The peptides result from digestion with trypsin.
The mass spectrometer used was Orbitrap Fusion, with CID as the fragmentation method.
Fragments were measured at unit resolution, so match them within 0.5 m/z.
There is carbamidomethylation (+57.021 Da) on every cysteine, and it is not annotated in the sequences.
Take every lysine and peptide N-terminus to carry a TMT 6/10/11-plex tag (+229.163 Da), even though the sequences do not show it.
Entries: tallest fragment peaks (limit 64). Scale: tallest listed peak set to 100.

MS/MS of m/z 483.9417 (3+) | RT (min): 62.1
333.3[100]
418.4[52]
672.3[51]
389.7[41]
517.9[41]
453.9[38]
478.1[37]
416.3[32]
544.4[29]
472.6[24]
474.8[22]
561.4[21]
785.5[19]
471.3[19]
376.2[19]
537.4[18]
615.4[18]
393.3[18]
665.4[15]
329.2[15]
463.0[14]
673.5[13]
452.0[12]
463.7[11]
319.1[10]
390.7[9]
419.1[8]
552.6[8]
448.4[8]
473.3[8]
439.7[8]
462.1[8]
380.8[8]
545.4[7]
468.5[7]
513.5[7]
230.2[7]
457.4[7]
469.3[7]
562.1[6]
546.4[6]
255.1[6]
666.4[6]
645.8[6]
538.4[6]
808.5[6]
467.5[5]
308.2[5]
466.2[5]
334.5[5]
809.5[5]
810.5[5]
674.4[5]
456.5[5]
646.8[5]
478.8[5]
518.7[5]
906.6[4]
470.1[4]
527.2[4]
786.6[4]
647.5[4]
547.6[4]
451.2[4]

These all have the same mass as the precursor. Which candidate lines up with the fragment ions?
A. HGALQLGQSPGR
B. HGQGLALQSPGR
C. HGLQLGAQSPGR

The answer is C. The b and y ion matches total 9 for A, 9 for B and 19 for C.

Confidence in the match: confident, 99%
Labelled peaks:
| m/z | ion |
|---|---|
| 308.2 | y(6)^2 |
| 329.2 | y(3) |
| 333.3 | b(4)^2 |
| 389.7 | b(5)^2 |
| 393.3 | y(8)^2 |
| 416.3 | y(4) |
| 418.4 | b(6)^2 |
| 448.4 | y(9)-H2O^2 |
| 453.9 | b(7)^2 |
| 457.4 | y(9)^2 |
| 478.1 | prec-H2O^3 |
| 517.9 | b(8)^2 |
| 537.4 | b(3) |
| 538.4 | b(3) iso1 |
| 544.4 | y(5) |
| 545.4 | y(5) iso1 |
| 552.6 | b(9)-H2O^2 |
| 561.4 | b(9)^2 |
| 615.4 | y(6) |
| 665.4 | b(4) |
| 666.4 | b(4) iso1 |
| 672.3 | y(7) |
| 673.5 | y(7) iso1 |
| 785.5 | y(8) |
| 786.6 | y(8) iso1 |
| 906.6 | b(7) |